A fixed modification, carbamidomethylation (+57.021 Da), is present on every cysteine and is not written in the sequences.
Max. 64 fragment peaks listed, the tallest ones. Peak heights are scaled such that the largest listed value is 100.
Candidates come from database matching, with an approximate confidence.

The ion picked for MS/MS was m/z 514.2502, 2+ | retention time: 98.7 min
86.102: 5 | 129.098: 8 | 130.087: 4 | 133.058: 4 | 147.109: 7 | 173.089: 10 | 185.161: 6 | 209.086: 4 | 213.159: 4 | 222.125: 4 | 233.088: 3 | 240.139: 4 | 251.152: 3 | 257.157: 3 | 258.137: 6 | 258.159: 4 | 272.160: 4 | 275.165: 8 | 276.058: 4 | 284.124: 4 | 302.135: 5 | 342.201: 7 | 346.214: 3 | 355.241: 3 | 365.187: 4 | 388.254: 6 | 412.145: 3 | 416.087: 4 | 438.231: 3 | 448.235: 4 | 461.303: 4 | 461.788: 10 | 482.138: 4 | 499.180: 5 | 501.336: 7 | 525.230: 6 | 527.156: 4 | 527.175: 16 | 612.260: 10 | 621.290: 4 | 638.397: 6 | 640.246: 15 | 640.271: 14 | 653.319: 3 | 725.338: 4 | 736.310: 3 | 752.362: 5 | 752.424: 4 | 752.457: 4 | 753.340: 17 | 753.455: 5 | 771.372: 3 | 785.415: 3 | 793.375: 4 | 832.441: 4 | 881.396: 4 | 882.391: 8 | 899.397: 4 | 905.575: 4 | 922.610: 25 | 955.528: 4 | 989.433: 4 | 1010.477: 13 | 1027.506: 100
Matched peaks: y3 (388.254) | y4 (501.336) | y5 (638.397) | b4 (527.175) | b5 (640.246) | b6 (753.340) | b7 (881.396) | y1-NH3 (130.087) | y7-NH3 2+ (448.235) | b6-NH3 (736.310) | a6 (725.338)
Potential peptides: {"DCNHLLQK": "99%"}
Modified residues: only the fixed ones; Elemental formula: C42H70N14O14S; Theoretical neutral mass: 1026.4917 Da; Error: -5.7 ppm; Bonds covered: 5 of 7; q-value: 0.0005; Neutral mass: 1026.486 Da

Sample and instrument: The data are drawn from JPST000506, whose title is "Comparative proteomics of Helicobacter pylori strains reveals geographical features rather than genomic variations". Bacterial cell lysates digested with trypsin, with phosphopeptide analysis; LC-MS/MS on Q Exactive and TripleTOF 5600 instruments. Sample conditions: organism: Helicobacter pylori. The peptides come from proteins digested with trypsin.